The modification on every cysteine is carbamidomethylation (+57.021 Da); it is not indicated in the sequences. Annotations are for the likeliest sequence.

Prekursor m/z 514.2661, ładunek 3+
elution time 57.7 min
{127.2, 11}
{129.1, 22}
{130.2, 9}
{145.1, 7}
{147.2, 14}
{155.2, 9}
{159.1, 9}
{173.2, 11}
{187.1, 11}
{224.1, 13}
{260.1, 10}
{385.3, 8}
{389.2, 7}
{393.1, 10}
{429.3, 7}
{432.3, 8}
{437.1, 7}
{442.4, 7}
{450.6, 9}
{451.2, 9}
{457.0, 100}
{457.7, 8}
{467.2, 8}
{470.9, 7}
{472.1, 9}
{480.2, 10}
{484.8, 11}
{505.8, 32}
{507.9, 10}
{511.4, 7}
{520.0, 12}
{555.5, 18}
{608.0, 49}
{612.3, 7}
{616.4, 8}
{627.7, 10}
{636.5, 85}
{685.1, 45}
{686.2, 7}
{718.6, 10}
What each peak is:
m/z 457.0: b8++
m/z 636.5: y11++
m/z 608.0: y10++
m/z 685.1: y12++
m/z 505.8: y9-H2O++
m/z 129.1: y1-H2O
m/z 147.2: y1
m/z 173.2: b2
m/z 260.1: y2
m/z 393.1: y7++
m/z 155.2: b2-H2O
m/z 159.1: immonium W
m/z 451.2: y8++ or y12-H2O+++
m/z 385.3: y4-NH3
m/z 145.1: a2
m/z 612.3: y6-NH3
Shortlist:
1. DGPGWQDRINAALK (high)
Modified residues: none
Chemical formula: C67H105N21O21
Calculated monoisotopic mass: 1539.7794 Da
Mass error: -1.9 ppm
Bond coverage: 7 of 13
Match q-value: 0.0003
Measured neutral mass: 1539.776 Da

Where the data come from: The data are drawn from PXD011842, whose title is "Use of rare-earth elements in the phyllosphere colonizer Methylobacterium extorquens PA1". This sample is of Methylorubrum extorquens PA1 origin. Cleaved with trypsin. Measured on Orbitrap Fusion (HCD). Fragment masses are of low resolution, good to about 0.5 m/z.